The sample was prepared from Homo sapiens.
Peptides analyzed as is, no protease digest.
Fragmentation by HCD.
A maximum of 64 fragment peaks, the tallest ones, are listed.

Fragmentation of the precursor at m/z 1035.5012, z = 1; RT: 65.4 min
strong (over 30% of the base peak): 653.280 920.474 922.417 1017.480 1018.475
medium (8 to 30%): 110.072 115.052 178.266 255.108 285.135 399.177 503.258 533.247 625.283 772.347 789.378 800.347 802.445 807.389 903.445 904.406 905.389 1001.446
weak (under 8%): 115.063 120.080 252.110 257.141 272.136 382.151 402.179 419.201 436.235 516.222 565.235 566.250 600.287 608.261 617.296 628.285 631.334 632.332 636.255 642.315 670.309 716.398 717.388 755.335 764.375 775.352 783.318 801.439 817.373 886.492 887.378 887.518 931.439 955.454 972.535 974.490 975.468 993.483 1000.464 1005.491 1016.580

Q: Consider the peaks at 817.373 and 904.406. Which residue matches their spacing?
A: That is a gap of 87.033, so it matches serine (S) (residue mass 87.032).

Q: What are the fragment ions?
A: 503.258 -> y4; 617.296 -> y5 +N; 764.375 -> y6 +F; 920.474 -> y7 +R; 272.136 -> b2 +DR; 419.201 -> b3 +F; 533.247 -> b4 +N; 670.309 -> b5 +H; 817.373 -> b6 +F; 904.406 -> b7 +S; 903.445 -> y7-17; 516.222 -> b4-17; 653.280 -> b5-17; 800.347 -> b6-17; 887.378 -> b7-17; 642.315 -> a5; 789.378 -> a6; 1017.480 -> parent-18; 1018.475 -> parent-17; 252.110 -> int NH; 257.141 -> int HF-28; 285.135 -> int HF; 399.177 -> int FNH; 110.072 -> immonium H; 120.080 -> immonium F

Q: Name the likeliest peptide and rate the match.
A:
1. DRFNHFSL, probability 99%

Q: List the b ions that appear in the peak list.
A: b2, b3, b4, b5, b6 and b7.